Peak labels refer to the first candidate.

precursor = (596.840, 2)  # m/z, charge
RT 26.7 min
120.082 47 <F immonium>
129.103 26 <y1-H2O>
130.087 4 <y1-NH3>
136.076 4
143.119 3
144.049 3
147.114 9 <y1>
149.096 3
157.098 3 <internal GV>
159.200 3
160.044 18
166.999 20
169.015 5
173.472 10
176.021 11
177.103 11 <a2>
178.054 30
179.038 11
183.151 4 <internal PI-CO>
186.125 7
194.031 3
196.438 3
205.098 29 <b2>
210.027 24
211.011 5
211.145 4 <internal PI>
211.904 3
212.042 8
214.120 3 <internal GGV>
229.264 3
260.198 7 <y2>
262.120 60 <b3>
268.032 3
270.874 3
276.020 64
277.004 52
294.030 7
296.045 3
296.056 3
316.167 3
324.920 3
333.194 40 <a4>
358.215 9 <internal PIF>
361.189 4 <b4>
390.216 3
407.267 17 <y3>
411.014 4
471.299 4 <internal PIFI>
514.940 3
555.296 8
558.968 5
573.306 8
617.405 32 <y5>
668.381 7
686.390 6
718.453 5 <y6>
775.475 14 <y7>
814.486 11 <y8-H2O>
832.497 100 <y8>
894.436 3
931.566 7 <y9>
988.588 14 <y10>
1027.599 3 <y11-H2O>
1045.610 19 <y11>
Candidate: FGGVGGTPIFIK
Est. probability: 99%
Competing matches: -
Modifications: none | Cleavages seen: 10 of 11 | Source protein: Glutamate-1-semialdehyde 2,1-aminomutase (hemL, Q1Q3G1) | Specificity: one end was not made by the enzyme | Residues the ladder does not order: P8-I9

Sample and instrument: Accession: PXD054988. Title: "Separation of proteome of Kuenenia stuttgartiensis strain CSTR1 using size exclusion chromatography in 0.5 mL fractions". Sample source (organism): Candidatus Kuenenia stuttgartensis. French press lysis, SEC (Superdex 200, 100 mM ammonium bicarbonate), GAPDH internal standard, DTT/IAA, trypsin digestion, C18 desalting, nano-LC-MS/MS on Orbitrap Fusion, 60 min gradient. The sample: run type: fraction series; strain: CSTR1; material: cell extract; extract: size exclusion fraction F18 (0.5 mL); fraction: F18. Protease used: trypsin. Instrument used: Orbitrap Fusion. Fragmentation used: HCD.